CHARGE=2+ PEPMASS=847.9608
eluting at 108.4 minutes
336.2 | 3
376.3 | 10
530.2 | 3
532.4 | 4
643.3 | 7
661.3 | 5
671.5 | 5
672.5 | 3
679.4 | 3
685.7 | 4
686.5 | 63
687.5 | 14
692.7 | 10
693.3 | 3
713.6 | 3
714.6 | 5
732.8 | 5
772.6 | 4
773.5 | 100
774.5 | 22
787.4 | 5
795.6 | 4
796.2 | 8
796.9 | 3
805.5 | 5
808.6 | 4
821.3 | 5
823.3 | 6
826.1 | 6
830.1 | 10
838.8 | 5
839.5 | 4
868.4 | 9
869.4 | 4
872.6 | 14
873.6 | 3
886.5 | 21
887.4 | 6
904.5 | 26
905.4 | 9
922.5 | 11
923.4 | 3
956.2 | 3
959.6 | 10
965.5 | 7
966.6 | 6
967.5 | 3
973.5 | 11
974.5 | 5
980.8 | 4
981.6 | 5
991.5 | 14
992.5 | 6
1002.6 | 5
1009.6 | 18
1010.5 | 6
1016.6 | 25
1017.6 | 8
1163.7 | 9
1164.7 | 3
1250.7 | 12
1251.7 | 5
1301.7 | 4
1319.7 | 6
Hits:
1) TETISFGSVSPGGVK[+229.1629] - almost certain
Molecular formula: C72[13C]4H124N17[15N]O25; Theoretical neutral mass: 1693.9090 Da; Mass error: -1.1 ppm; Share of listed intensity explained: 68%; Protein: Band 4.1-like protein 3 (EPB41L3, Q9Y2J2); Residues: 953-967; Stretches of unproven order: T1-I4, P11-V14
Peak assignments: y1 = 376.3; b6-H2O = 661.3; b6 = 679.4; y5 = 686.5; y5 M+1 = 687.5; y6 = 773.5; y6 M+1 = 774.5; b8-H2O = 805.5; b8 = 823.3; y7 = 872.6; y7 M+1 = 873.6; b9-H2O = 904.5; b9-H2O M+1 = 905.4; b9 = 922.5; b9 M+1 = 923.4; y8 = 959.6; b10-H2O = 991.5; b10-H2O M+1 = 992.5; b10 = 1009.6; b10 M+1 = 1010.5; y9 = 1016.6; y9 M+1 = 1017.6; y10 = 1163.7; y10 M+1 = 1164.7; y11 = 1250.7; y11 M+1 = 1251.7; b14-H2O = 1301.7; b14 = 1319.7

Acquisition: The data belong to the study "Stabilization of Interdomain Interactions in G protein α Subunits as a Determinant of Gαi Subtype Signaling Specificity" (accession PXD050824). This sample is of Homo sapiens origin. The protein sample was treated with trypsin for digestion. Measured on Orbitrap Fusion (CID). MS2 resolution: low (0.5 m/z tolerance).